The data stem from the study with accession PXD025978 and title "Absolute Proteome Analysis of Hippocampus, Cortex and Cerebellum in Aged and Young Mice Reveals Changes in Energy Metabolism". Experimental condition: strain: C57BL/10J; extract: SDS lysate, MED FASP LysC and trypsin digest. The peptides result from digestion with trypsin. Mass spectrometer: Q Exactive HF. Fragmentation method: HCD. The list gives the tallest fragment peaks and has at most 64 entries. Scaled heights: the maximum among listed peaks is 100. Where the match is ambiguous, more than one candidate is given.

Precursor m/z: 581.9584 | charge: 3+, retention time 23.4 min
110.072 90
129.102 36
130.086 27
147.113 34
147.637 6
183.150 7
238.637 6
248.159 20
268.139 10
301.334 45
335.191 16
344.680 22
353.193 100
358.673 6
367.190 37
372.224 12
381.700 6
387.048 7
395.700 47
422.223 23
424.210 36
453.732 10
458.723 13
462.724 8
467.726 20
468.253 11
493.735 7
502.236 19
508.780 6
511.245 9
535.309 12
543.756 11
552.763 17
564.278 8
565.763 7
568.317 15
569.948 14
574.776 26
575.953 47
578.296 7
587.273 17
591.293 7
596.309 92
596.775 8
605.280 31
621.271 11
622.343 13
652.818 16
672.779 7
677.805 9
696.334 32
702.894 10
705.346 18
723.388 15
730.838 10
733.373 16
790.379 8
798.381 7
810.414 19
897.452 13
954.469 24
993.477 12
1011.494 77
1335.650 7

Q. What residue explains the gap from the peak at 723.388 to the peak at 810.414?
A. For a gap of 87.026, the match is serine (S), with residue mass 87.032.

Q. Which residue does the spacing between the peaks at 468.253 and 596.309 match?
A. A gap of 128.056 fits glutamine (Q), residue mass 128.059.

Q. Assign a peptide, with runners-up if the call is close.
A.
#1 (pyro)-QRISQHGGSSTSLSSTK [secure, 99%]

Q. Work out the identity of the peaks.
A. 147.113 y1 | 248.159 y2 | 335.191 y3 | 422.223 y4 | 535.309 y5 | 622.343 y6 | 723.388 y7 | 810.414 y8 | 897.452 y9 | 954.469 y10 | 1011.494 y11 | 574.776 y12^2+ | 268.139 b2 | 468.253 b4 | 596.309 b5 | 733.373 b6 | 367.190 b6^2+ | 395.700 b7^2+ | 424.210 b8^2+ | 467.726 b9^2+ | 511.245 b10^2+ | 605.280 b12^2+ | 705.346 b14^2+ | 129.102 y1-H2O | 130.086 y1-NH3 | 353.193 y7-H2O^2+ | 993.477 y11-H2O | 578.296 b5-H2O | 358.673 b6-NH3^2+ | 458.723 b9-H2O^2+ | 502.236 b10-H2O^2+ | 552.763 b11-H2O^2+ | 596.775 b12-NH3^2+ | 652.818 b13-H2O^2+ | 696.334 b14-H2O^2+ | 790.379 b16-H2O^2+ | 568.317 a5 | 575.953 precursor-H2O^3+ | 110.072 immonium H

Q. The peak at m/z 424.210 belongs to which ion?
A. mz=424.210; ion=b8^2+; description=the first 8 residues (QRISQHGG), charge 2+

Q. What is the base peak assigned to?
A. m/z 353.193 corresponds to y7-H2O^2+, i.e. the last 7 residues (TSLSSTK), charge 2+ after loss of water.

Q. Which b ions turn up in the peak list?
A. b2, b4, b5, b6, b7, b8, b9, b10, b12 and b14.

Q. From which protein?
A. Serine/threonine-protein kinase DCLK1 (Dclk1, Q9JLM8), residues 344 to 360.